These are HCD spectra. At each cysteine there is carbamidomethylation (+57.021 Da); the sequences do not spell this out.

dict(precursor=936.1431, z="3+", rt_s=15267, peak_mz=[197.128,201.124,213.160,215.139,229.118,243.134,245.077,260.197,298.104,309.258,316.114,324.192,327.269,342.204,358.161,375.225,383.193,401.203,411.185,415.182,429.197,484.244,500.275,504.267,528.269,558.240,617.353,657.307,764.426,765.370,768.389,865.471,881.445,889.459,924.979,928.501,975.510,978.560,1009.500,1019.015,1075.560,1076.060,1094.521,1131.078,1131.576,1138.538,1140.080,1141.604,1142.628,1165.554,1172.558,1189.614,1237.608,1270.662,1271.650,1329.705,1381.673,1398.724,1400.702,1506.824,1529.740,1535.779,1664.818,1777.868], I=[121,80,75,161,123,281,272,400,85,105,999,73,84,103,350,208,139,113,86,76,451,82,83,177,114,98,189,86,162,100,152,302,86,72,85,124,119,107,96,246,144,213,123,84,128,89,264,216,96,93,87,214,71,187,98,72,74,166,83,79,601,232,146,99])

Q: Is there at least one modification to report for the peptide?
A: None to report.

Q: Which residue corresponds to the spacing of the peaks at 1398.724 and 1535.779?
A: The residue mass of histidine (H) is 137.059, which matches the gap of 137.055.

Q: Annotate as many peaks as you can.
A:
m/z 260.197: y2
m/z 375.225: y3
m/z 504.267: y4
m/z 617.353: y5
m/z 764.426: y6
m/z 865.471: y7
m/z 978.560: y8
m/z 1141.604: y9
m/z 1270.662: y10
m/z 1398.724: y11
m/z 1535.779: y12
m/z 768.389: y12^2+
m/z 1664.818: y13
m/z 889.459: y14^2+
m/z 924.979: y15^2+
m/z 975.510: y16^2+
m/z 1019.015: y17^2+
m/z 1075.560: y18^2+
m/z 1140.080: y19^2+
m/z 1189.614: y20^2+
m/z 316.114: b3
m/z 429.197: b4
m/z 528.269: b5
m/z 657.307: b6
m/z 1271.650: b12
m/z 1381.673: y11-NH3
m/z 1131.078: y19-H2O^2+
m/z 1131.576: y19-NH3^2+
m/z 298.104: b3-H2O
m/z 411.185: b4-H2O
m/z 401.203: a4
m/z 500.275: a5
m/z 197.128: internal IT-H2O
m/z 201.124: internal LS
m/z 213.160: internal LV
m/z 215.139: internal IT
m/z 229.118: internal VE
m/z 243.134: internal EL
m/z 245.077: internal DE
m/z 324.192: internal ELV-H2O
m/z 342.204: internal ELV
m/z 358.161: internal DEL
m/z 1076.060: y18^2+ iso1

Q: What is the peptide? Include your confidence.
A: ADELVELSTALEHQEYITFLEDLK
Probability: 99%

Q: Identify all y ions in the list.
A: y2, y3, y4, y5, y6, y7, y8, y9, y10, y11, y12, y13, y14, y15, y16, y17, y18, y19 and y20.

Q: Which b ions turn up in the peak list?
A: b3, b4, b5, b6 and b12.

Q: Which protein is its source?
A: Complement component 1 Q subcomponent-binding protein, mitochondrial (C1QBP, Q07021), residues 253 to 276.

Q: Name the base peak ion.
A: m/z 316.114, ion b3, the first 3 residues (ADE), charge 1+.